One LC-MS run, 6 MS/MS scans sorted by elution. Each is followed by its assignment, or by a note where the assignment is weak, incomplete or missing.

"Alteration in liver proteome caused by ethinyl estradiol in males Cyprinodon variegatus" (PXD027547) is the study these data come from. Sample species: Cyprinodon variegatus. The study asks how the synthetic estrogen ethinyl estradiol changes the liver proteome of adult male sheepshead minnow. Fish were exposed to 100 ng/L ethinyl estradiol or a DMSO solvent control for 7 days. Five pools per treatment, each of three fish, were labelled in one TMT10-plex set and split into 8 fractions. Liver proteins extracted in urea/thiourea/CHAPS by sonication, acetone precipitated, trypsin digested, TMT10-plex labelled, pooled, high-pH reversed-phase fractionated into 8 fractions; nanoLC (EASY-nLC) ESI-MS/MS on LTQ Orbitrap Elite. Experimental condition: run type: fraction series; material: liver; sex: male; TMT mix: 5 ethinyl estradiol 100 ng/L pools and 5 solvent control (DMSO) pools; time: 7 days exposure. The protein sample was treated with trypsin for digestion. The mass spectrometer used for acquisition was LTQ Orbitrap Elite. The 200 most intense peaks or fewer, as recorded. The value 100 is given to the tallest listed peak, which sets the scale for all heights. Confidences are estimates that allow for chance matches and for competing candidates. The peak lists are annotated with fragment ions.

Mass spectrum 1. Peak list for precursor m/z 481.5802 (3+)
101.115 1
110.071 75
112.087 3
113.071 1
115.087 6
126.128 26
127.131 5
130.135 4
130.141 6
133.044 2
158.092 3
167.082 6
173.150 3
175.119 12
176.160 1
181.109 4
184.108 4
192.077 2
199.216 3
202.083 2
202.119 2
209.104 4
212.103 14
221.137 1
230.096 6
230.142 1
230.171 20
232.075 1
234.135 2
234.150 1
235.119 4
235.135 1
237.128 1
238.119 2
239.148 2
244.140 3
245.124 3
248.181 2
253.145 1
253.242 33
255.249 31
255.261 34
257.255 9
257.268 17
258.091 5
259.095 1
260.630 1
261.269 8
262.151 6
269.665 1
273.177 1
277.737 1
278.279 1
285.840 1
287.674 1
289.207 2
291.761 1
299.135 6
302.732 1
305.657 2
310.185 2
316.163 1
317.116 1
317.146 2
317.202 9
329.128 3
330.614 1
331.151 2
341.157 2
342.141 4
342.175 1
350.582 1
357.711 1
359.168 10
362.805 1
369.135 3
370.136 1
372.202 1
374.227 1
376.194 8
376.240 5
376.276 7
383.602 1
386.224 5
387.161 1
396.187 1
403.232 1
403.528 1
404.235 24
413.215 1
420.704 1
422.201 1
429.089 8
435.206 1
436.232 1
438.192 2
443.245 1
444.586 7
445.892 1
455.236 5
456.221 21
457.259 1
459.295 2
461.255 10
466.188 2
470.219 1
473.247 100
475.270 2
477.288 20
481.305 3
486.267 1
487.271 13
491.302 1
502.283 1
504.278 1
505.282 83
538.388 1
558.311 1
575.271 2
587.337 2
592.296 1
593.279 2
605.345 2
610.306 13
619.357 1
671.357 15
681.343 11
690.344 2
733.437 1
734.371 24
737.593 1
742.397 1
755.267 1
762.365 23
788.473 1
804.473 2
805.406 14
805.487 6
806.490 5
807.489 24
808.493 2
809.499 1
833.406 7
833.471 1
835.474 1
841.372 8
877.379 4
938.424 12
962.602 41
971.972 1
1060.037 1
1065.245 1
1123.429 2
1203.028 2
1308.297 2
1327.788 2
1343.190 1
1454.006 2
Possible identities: unknown

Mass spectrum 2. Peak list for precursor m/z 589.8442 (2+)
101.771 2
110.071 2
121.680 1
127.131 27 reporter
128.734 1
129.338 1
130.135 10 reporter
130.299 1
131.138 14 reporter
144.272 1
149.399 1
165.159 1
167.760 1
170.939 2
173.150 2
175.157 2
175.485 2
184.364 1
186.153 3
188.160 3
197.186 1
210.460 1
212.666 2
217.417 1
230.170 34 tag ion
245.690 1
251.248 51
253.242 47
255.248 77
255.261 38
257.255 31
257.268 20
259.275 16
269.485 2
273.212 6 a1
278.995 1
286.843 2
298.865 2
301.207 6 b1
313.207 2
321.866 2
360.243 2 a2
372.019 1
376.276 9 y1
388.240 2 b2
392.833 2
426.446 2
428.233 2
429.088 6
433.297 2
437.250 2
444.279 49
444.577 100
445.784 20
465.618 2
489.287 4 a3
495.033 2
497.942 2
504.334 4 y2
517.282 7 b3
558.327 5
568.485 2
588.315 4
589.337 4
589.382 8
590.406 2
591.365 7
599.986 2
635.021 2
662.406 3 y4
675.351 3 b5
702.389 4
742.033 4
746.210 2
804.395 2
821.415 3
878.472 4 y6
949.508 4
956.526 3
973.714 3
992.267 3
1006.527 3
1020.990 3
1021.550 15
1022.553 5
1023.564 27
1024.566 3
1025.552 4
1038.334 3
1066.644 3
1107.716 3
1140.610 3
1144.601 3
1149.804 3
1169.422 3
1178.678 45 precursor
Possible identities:
1) [TMT6plex]-ASEASQK[TMT6plex]	uncertain

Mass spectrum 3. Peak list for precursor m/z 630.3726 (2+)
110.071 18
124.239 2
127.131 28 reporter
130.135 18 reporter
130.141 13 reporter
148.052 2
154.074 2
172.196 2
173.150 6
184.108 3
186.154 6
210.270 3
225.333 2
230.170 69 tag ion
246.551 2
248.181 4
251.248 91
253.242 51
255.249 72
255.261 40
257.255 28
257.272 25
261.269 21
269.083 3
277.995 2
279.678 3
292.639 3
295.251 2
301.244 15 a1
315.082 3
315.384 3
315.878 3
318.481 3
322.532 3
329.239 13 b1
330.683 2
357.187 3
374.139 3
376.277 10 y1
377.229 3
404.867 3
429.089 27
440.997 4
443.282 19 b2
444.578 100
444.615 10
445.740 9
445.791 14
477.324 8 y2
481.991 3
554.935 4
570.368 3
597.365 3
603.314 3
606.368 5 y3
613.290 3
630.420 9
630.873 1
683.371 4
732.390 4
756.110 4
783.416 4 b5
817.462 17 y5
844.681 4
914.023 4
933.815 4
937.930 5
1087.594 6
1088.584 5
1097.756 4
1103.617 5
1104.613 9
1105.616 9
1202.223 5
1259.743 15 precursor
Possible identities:
1) [TMT6plex]-VNPNETK[TMT6plex]	uncertain

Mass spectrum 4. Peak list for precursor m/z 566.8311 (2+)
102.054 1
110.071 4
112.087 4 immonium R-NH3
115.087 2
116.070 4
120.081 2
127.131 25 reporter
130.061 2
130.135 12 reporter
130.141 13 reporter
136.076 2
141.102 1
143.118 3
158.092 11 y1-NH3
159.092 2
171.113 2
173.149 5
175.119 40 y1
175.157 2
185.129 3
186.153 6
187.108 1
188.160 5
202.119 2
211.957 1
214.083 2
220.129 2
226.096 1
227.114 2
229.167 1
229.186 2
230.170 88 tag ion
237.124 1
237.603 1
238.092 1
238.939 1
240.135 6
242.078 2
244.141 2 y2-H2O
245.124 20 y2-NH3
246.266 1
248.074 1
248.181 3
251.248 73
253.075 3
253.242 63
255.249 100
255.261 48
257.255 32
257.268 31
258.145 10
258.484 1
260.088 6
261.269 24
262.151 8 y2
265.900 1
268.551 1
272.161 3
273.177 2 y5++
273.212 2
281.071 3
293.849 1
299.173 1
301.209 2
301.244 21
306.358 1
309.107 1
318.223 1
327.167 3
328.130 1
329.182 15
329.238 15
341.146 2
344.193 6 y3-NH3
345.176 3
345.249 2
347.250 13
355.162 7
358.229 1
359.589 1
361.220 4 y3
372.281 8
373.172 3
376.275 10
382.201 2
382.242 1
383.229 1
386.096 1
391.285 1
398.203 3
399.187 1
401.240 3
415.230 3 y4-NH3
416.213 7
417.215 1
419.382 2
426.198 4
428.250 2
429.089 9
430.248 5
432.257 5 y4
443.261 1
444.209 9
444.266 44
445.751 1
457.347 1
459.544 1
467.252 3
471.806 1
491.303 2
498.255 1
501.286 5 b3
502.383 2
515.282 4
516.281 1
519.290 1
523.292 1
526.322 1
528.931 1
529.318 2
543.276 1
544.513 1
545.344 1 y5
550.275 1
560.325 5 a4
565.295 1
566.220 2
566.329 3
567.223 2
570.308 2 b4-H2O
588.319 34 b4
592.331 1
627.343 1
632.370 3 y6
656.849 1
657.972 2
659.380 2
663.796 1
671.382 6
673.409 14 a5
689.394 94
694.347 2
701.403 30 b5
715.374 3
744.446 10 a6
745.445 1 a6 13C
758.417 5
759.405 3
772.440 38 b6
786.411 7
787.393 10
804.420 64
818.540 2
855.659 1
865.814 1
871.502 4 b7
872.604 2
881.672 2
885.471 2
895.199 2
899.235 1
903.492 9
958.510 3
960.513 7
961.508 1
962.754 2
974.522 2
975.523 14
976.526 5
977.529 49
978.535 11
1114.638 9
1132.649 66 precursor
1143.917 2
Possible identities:
1) [TMT6plex]-SPSSIAVSR	uncertain
2) [TMT6plex]-SPSISAVSR	outside chance
The peaks leave doubt about the order of one residue pair.

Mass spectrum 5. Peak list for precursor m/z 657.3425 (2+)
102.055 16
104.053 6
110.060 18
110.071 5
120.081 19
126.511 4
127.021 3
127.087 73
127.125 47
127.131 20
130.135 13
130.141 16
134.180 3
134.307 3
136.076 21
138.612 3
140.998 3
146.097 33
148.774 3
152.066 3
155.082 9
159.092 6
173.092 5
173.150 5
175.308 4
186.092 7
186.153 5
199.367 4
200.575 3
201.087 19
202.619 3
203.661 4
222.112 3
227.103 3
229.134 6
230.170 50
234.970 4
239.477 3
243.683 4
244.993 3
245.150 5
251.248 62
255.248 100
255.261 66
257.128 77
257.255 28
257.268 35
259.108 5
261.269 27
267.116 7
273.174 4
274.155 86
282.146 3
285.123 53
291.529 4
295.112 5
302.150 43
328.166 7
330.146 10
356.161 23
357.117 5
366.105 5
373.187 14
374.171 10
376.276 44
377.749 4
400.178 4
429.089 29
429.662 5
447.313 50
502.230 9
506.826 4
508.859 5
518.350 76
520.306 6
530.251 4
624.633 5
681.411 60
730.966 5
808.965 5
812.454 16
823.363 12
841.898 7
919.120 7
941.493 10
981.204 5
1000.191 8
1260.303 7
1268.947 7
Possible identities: no peptide assigned

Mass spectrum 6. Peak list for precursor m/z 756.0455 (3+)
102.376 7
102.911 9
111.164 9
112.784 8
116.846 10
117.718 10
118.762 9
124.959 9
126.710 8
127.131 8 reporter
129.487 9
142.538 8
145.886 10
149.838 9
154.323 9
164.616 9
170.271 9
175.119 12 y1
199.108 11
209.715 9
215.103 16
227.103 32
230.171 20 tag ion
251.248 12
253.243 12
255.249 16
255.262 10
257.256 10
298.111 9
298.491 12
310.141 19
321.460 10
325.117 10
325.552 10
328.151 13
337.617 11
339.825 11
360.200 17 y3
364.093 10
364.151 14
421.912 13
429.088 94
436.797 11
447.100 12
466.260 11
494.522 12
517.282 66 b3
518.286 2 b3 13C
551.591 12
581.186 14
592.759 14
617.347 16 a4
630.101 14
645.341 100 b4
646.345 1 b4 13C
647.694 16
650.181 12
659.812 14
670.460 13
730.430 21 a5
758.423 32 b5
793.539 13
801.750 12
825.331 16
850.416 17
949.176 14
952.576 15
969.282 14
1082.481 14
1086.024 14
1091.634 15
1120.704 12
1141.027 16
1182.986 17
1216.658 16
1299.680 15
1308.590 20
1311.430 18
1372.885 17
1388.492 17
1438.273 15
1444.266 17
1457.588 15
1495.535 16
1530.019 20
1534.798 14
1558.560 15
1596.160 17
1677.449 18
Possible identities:
1) [TMT6plex]-TADQIPETVSFEMIDNAR	favoured